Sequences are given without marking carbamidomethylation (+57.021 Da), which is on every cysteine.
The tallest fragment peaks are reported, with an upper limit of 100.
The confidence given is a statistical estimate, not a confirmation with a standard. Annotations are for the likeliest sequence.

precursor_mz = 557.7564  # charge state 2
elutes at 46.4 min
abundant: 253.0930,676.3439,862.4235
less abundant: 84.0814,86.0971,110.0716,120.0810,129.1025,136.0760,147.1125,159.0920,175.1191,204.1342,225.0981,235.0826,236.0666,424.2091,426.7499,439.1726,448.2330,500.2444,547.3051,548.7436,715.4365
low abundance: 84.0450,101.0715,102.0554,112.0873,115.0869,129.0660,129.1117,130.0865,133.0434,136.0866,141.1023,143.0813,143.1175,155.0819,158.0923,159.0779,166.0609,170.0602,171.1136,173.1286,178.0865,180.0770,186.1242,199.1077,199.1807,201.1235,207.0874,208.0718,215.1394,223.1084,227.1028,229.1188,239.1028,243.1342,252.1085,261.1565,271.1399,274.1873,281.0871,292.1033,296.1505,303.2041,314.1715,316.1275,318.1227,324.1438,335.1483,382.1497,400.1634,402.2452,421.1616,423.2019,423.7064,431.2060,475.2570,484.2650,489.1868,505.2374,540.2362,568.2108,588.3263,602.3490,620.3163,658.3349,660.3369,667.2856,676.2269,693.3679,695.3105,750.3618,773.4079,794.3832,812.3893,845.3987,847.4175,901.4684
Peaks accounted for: immonium E-H2O at 84.0450, immonium L/I at 86.0971, immonium E at 102.0554, immonium H at 110.0716, immonium R-NH3 at 112.0873, immonium R at 129.1117, immonium C(cam) at 133.0434, y1-NH3 at 158.0923, immonium W at 159.0920, y1 at 175.1191, EV-CO internal at 201.1235, a2 at 225.0981, EV internal at 229.1188, b2-H2O at 235.0826, b2 at 253.0930, HW-CO internal at 296.1505, WE internal at 316.1275, y2-NH3 at 318.1227, HW internal at 324.1438, y2 at 335.1483, b3-H2O at 421.1616, y6-NH3++ at 423.2019, y3-NH3 at 431.2060, b3 at 439.1726, y3 at 448.2330, y7++ at 500.2444, y4 at 547.3051, b4 at 568.2108, y5-H2O at 658.3349, b5 at 667.2856, y5 at 676.3439, y6-NH3 at 845.3987, y6 at 862.4235
Assignment: DHWEVLCR
Probability: 0.99
Runners-up: none
PTMs: only the fixed ones
Formula: C48H71N15O14S
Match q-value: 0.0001
Stretches of unproven order: none

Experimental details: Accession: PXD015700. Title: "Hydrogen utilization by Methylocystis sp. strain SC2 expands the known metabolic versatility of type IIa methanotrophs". Sample from Methylocystis hydrogenophila. Recorded for this sample: strain: SC2; material: cells. Proteolytic enzyme: trypsin. The experiment used Q Exactive as its mass spectrometer.